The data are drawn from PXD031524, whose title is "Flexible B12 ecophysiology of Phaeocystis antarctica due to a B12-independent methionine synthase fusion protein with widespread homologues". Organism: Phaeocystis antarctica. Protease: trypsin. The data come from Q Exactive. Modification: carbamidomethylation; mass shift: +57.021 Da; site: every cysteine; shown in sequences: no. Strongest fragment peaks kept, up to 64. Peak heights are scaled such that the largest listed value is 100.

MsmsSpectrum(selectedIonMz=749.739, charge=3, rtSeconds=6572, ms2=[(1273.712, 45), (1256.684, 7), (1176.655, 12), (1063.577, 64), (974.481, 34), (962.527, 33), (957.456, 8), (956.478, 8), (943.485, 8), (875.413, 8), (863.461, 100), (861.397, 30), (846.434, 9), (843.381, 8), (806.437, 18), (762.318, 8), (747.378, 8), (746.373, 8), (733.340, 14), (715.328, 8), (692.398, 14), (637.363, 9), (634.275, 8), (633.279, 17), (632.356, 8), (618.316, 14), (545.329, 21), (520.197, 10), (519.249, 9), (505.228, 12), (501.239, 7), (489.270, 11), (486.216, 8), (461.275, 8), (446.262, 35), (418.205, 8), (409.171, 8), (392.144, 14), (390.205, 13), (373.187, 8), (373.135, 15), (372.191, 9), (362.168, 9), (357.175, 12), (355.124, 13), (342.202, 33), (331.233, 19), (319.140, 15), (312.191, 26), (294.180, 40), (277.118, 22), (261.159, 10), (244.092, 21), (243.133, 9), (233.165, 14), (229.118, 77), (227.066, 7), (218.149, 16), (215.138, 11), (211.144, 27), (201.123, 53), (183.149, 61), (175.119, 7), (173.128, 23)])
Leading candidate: VELFEDQLPITVGNFVDLAK
Confidence in the match: 90%
Other candidates: none
PTMs: none; Elemental formula: C104H163N23O32; Monoisotopic mass: 2246.1835 Da; Backbone bonds with an ion: 17 of 19; Stretches of unproven order: V1-E2, A19-K20
Fragment annotation: 183.149 (internal LP-28), 201.123 (a2), 211.144 (internal LP), 215.138 (internal IT), 218.149 (y2), 229.118 (b2), 233.165 (internal LF-28), 243.133 (internal EL), 244.092 (internal DQ), 261.159 (internal LF), 277.118 (internal FE), 294.180 (internal PIT-18), 312.191 (internal PIT), 319.140 (internal GNF), 331.233 (y3), 342.202 (b3), 355.124 (internal EDQ-18), 357.175 (internal DQL), 362.168 (internal FVD), 372.191 (internal ELF-18), 373.135 (internal EDQ), 390.205 (internal ELF), 392.144 (internal FED), 418.205 (internal VGNF), 446.262 (y4), 461.275 (a4), 486.216 (internal EDQL), 489.270 (b4), 505.228 (internal LFED), 545.329 (y5), 618.316 (b5), 637.363 (y12^2), 692.398 (y6), 715.328 (b6-18), 733.340 (b6), 806.437 (y7), 843.381 (b7-18), 846.434 (y8-17), 861.397 (b7), 863.461 (y8), 956.478 (b8-18), 957.456 (b8-17), 962.527 (y9), 974.481 (b8), 1063.577 (y10), 1176.655 (y11), 1256.684 (y12-17), 1273.712 (y12)